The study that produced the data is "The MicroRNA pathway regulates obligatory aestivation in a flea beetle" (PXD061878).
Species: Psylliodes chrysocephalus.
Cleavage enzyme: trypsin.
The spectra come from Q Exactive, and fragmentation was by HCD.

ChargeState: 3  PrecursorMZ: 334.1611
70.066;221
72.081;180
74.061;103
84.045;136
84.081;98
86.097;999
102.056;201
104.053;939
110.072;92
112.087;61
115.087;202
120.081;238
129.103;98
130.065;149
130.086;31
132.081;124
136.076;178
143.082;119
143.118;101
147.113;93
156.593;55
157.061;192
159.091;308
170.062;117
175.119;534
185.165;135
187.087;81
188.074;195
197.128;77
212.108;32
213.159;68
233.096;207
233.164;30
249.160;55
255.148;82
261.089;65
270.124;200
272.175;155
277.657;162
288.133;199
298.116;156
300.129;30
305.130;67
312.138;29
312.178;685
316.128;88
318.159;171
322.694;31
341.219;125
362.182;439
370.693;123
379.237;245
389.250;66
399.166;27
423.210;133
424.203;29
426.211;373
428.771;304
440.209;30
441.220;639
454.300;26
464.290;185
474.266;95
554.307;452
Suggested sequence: MEWIEHR
Confidence: 0.99
Mods: none
Formula: C44H65N13O12S
Calculated monoisotopic mass: 999.4596 Da
Precursor mass error: +1.8 ppm
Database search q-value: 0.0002
Protein match: C2H2-type domain-containing protein (PSYICH_LOCUS9423, A0A9P0CY45)
Observed mass: 999.461 Da
Residues the ladder does not order: M1-E2
Fragment assignments:
70.066;221 [unknown]
72.081;180 [unknown]
74.061;103 [unknown]
84.045;136 [imm(E-H2O)]
84.081;98 [unknown]
86.097;999 [imm(L/I)]
102.056;201 [imm(E)]
104.053;939 [imm(M)]
110.072;92 [imm(H)]
112.087;61 [imm(R-NH3)]
115.087;202 [unknown]
120.081;238 [unknown]
129.103;98 [unknown]
130.065;149 [unknown]
130.086;31 [unknown]
132.081;124 [unknown]
136.076;178 [unknown]
143.082;119 [unknown]
143.118;101 [unknown]
147.113;93 [unknown]
156.593;55 [y2^2]
157.061;192 [unknown]
159.091;308 [imm(W)]
170.062;117 [unknown]
175.119;534 [y1]
185.165;135 [unknown]
187.087;81 [unknown]
188.074;195 [unknown]
197.128;77 [unknown]
212.108;32 [y3-H2O^2]
213.159;68 [unknown]
233.096;207 [a2]
233.164;30 [unknown]
249.160;55 [unknown]
255.148;82 [unknown]
261.089;65 [b2]
270.124;200 [unknown]
272.175;155 [unknown]
277.657;162 [y4^2]
288.133;199 [EW-CO internal]
298.116;156 [EW-H2O internal]
300.129;30 [unknown]
305.130;67 [unknown]
312.138;29 [unknown]
312.178;685 [y2]
316.128;88 [EW internal]
318.159;171 [unknown]
322.694;31 [unknown]
341.219;125 [unknown]
362.182;439 [y5-NH3^2]
370.693;123 [y5^2]
379.237;245 [unknown]
389.250;66 [unknown]
399.166;27 [unknown]
423.210;133 [y3-H2O]
424.203;29 [unknown]
426.211;373 [y6-H2O^2]
428.771;304 [unknown]
440.209;30 [unknown]
441.220;639 [y3]
454.300;26 [unknown]
464.290;185 [unknown]
474.266;95 [unknown]
554.307;452 [y4]